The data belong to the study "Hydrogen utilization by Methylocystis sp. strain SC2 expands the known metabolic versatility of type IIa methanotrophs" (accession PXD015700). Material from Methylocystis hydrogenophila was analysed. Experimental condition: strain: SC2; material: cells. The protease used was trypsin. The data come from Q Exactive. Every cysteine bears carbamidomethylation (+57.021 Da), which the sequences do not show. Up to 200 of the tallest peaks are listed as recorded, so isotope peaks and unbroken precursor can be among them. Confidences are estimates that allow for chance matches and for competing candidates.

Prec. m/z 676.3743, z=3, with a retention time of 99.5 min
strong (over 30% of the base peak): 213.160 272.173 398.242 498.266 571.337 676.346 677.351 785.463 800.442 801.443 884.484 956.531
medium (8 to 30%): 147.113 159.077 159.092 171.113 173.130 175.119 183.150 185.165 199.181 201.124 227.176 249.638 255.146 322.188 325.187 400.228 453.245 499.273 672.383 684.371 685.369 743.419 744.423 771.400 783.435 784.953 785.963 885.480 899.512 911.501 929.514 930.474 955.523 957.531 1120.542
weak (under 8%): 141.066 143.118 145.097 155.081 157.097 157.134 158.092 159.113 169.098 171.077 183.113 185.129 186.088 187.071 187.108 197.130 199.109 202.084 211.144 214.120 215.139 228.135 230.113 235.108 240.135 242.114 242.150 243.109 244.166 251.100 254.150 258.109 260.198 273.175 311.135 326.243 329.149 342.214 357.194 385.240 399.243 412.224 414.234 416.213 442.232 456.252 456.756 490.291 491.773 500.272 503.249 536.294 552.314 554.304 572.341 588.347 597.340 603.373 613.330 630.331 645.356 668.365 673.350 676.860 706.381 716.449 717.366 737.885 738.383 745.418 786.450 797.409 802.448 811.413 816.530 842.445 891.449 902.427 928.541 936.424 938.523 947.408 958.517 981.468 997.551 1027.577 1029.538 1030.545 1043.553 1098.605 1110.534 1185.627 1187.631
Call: IVITGMGAVSAAGVGATPLWR
ID confidence: very strong
Monoisotopic mass: 2026.1034 Da | Explained intensity: 32% | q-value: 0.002
Peak labels: 158.092 is y1-NH3; 159.092 is Imm-W; 175.119 is y1; 185.165 is a2; 213.160 is b2; 214.120 is GVG internal; 228.135 is GAV internal; 230.113 is SAA internal; 326.243 is b3; 554.304 is y4-NH3; 571.337 is y4; 572.341 is y4 isotope; 597.340 is b6-H2O; 672.383 is b7; 743.419 is b8; 744.423 is b8 isotope; 800.442 is y7; 801.443 is y7 isotope; 802.448 is y7 2nd isotope; 842.445 is y18-H2O++; 899.512 is y8; 911.501 is b10-H2O; 929.514 is b10; 938.523 is y9-H2O; 956.531 is y9; 957.531 is y9 isotope; 1027.577 is y10; 1098.605 is y11; 1185.627 is y12